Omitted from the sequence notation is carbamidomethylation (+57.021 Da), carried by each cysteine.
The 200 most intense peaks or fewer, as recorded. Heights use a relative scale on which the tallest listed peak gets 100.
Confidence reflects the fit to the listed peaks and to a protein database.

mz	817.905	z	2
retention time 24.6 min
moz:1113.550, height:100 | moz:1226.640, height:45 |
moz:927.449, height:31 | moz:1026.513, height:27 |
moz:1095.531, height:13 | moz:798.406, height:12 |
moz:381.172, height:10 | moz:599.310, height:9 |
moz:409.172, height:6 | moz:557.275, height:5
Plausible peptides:
* SSAYLSVEQACIHR(me) [0.35]
* none of these [0.65]
Neutral mass: 1633.795 Da
Ion assignments:
b(4) 409.172
y(9)^2 557.275
y(4) 599.310
y(6) 798.406
y(7) 927.449
y(8) 1026.513
y(9)-18 1095.531
y(9) 1113.550
y(10) 1226.640

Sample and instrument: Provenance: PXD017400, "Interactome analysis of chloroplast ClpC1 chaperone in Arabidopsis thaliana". Biological source: Arabidopsis thaliana. The peptides result from digestion with trypsin. Data acquired on Q Exactive.